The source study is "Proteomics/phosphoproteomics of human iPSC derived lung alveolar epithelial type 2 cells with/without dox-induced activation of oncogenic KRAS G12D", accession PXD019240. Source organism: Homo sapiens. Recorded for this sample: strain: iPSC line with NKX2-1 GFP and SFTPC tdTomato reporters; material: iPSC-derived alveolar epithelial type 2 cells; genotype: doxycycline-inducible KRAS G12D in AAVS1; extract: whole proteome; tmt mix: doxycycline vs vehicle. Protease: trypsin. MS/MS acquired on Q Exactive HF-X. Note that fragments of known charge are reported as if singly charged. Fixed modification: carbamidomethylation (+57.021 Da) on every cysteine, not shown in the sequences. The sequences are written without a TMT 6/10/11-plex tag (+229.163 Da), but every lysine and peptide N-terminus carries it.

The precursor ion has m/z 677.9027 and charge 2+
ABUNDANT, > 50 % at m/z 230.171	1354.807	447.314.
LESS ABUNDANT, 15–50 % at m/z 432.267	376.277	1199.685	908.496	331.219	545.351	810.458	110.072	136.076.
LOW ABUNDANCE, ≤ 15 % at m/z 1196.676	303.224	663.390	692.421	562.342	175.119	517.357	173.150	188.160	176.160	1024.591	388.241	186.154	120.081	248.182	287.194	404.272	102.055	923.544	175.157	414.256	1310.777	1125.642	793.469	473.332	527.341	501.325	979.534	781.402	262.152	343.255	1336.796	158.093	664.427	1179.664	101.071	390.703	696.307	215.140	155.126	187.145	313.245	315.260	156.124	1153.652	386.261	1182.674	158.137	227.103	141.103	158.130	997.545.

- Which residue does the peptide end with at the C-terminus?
  K, lysine.

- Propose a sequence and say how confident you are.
  TTIFTDAK 99%

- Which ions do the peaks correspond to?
    230.171 whole tag
  1354.807 precursor
  447.314 y2
  432.267 b2
  376.277 y1
  908.496 b6
  331.219 b1
  545.351 b3
  810.458 y5
  303.224 a1
  663.390 y4
  692.421 b4
  562.342 y3
  517.357 a3
  1024.591 y7
  120.081 imm. F
  404.272 a2
  923.544 y6
  414.256 b2-H2O
  793.469 b5
  527.341 b3-H2O
  979.534 b7
  664.427 a4
  215.140 internal-TI
  187.145 internal-TI-CO